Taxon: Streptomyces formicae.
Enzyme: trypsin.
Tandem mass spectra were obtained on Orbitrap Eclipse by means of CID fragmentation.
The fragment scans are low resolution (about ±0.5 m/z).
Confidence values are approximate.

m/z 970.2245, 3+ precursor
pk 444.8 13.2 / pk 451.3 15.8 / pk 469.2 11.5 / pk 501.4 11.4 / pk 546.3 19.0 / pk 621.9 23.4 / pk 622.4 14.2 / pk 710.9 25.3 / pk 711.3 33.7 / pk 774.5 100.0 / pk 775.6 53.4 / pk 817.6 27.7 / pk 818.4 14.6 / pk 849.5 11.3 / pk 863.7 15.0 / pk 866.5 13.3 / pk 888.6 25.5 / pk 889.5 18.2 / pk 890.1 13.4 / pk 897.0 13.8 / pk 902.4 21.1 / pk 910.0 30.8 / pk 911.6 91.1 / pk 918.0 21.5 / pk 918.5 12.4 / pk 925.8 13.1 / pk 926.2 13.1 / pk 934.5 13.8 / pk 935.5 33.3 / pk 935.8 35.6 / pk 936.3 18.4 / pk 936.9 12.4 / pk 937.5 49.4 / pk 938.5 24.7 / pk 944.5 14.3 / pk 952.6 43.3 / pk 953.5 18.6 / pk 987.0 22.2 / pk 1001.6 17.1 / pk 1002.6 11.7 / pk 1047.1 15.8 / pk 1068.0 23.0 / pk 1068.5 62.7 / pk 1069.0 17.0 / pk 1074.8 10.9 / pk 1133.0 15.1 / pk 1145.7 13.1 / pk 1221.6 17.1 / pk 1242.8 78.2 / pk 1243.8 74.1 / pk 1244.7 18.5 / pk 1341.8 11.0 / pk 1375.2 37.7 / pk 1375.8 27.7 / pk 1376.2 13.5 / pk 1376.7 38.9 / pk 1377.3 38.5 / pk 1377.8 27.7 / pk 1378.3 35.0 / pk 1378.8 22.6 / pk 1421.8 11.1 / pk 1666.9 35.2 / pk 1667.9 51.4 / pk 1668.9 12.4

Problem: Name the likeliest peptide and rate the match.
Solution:
1) (tmtpro)-GLAVGDALGSQFFVPAHYPLLK(tmtpro) (confidence 0.99)

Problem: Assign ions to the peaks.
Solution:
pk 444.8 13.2 ? / pk 451.3 15.8 y1 / pk 469.2 11.5 ? / pk 501.4 11.4 ? / pk 546.3 19.0 b3 or y11^3 / pk 621.9 23.4 y8^2 / pk 622.4 14.2 ? / pk 710.9 25.3 ? / pk 711.3 33.7 b12^2 / pk 774.5 100.0 y4 / pk 775.6 53.4 y4 13C / pk 817.6 27.7 b6 / pk 818.4 14.6 ? / pk 849.5 11.3 ? / pk 863.7 15.0 ? / pk 866.5 13.3 ? / pk 888.6 25.5 b7 / pk 889.5 18.2 b7 13C / pk 890.1 13.4 ? / pk 897.0 13.8 ? / pk 902.4 21.1 ? / pk 910.0 30.8 ? / pk 911.6 91.1 ? / pk 918.0 21.5 b16^2 / pk 918.5 12.4 ? / pk 925.8 13.1 ? / pk 926.2 13.1 y13^2 / pk 934.5 13.8 ? / pk 935.5 33.3 ? / pk 935.8 35.6 ? / pk 936.3 18.4 ? / pk 936.9 12.4 ? / pk 937.5 49.4 y5 / pk 938.5 24.7 y5 13C / pk 944.5 14.3 ? / pk 952.6 43.3 ? / pk 953.5 18.6 ? / pk 987.0 22.2 b17^2 / pk 1001.6 17.1 b8 / pk 1002.6 11.7 b8 13C / pk 1047.1 15.8 ? / pk 1068.0 23.0 ? / pk 1068.5 62.7 b18^2 / pk 1069.0 17.0 ? / pk 1074.8 10.9 y6 / pk 1133.0 15.1 y18^2 / pk 1145.7 13.1 y7 or b10 / pk 1221.6 17.1 ? / pk 1242.8 78.2 y8 / pk 1243.8 74.1 y8 13C / pk 1244.7 18.5 ? / pk 1341.8 11.0 y9 / pk 1375.2 37.7 ? / pk 1375.8 27.7 ? / pk 1376.2 13.5 ? / pk 1376.7 38.9 ? / pk 1377.3 38.5 ? / pk 1377.8 27.7 ? / pk 1378.3 35.0 ? / pk 1378.8 22.6 ? / pk 1421.8 11.1 ? / pk 1666.9 35.2 b14 / pk 1667.9 51.4 ? / pk 1668.9 12.4 ?

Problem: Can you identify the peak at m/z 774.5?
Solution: m/z 774.5 is labelled y4, which refers to the last 4 residues (PLLK), charge 1+.

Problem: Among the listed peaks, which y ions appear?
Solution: y1, y4, y5, y6, y8, y9, y13 and y18.

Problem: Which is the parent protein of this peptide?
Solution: N-formylglutamate deformylase (KY5_5940, A0A291QHC8), residues 20 to 41.

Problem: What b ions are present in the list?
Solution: b6, b7, b8, b12, b14, b16, b17 and b18.